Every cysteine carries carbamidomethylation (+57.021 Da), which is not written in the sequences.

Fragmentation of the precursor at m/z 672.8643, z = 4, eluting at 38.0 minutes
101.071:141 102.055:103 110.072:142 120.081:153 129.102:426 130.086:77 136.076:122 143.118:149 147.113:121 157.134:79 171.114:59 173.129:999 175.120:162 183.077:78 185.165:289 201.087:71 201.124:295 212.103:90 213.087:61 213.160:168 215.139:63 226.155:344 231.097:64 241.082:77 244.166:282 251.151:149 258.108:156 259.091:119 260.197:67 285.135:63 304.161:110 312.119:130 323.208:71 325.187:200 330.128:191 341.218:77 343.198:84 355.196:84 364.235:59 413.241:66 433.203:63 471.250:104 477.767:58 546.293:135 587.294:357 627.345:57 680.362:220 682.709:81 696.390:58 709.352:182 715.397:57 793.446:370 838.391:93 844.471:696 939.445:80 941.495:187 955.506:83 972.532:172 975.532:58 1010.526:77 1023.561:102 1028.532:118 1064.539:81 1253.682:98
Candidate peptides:
- SLEEAIPPKEIDIPKSPEETIQPK (prob. 0.90)
Modifications: none
Precursor mass error: +0.4 ppm
Share of listed intensity explained: 47%
Cleavages seen: 8 of 23
Protein match: Thioredoxin domain-containing protein 2 (TXNDC2, Q86VQ3)
Taxon: Homo sapiens
Precursor neutral mass: 2687.428 Da
Order not fixed by the main ion series: S1-L2, E3-I6, P7-I13, P14-K15, P17-E18, E19-Q22
Ions assigned: 147.113 is y1; 244.166 is y2; 715.397 is y6; 941.495 is y8; 471.250 is y8^2; 1028.532 is y9; 1253.682 is y11; 627.345 is y11^2; 1023.561 is y18^2; 682.709 is y18^3; 201.124 is b2; 129.102 is y1-H2O; 130.086 is y1-NH3; 226.155 is y2-H2O; 355.196 is y3-NH3; 173.129 is a2; 312.119 is internal EEA-H2O; 323.208 is internal PPK; 325.187 is internal TIQ-H2O; 330.128 is internal EEA; 343.198 is internal TIQ; 680.362 is internal PPKEID; 696.390 is internal PKEIDI; 101.071 is imm Q; 102.055 is imm E

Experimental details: The sample originates from Homo sapiens. Sample details: material: ejaculated spermatozoa. The proteins underwent trypsin digestion. Fragmented using HCD.